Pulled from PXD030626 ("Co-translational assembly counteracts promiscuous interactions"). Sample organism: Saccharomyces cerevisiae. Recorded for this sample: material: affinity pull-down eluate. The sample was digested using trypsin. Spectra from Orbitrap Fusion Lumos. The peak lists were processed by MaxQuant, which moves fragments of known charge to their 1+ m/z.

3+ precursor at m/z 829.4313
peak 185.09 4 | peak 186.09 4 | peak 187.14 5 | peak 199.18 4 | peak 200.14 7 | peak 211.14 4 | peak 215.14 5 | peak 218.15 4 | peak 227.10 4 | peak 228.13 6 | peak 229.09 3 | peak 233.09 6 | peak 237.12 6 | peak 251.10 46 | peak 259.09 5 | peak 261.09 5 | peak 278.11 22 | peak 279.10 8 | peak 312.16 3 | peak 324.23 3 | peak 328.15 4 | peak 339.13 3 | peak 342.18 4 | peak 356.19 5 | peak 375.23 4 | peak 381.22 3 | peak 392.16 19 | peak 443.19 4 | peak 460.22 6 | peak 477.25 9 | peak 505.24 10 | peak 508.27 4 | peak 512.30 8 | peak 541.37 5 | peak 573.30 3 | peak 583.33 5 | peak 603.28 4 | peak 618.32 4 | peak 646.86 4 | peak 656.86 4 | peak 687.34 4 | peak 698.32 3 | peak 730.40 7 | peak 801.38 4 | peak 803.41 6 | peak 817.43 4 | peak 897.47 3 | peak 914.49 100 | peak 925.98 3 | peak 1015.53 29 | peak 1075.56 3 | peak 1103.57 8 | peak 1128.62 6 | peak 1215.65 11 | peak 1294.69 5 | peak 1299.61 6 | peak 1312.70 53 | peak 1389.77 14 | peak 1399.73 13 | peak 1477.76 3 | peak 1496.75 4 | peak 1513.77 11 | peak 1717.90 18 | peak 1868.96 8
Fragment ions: y8 = 914.49; y12 = 1312.70; y9 = 1015.53; b2 = 278.11; b3 = 392.16; y13 = 1399.73; y14 = 1513.77; y11 = 1215.65; b4 = 505.24; a4 = 477.25; y4 = 512.30; y18 = 1868.96; y6 = 730.40; internal NI-CO = 200.14; y10 = 1128.62; b7 = 803.41; internal NI = 228.13; internal LT-CO = 187.14; b2-NH3 = 261.09; y5 = 583.33; internal LT = 215.14; y12-H2O = 1294.69; internal INAG = 356.19; y7 = 817.43; y12²⁺ = 656.86; internal SP = 185.09; b5 = 618.32; internal NNI = 342.18; internal NA = 186.09; y3 = 375.23; y9²⁺ = 508.27; y14-NH3 = 1496.75; internal NN = 229.09; y18-H2O²⁺ = 925.98; y8-NH3 = 897.47
First choice: YNNIINAGLNSPSLTPSFAHLSR (99%)
Error: +0.3 ppm
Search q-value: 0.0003
Protein: Protein ROD1 (ROD1, Q02805)
Location: 592-614
Precursor neutral mass: 2485.272 Da
Residues whose order the peaks leave open: Y1-N2, N6-A7, G8-L9, L21-R23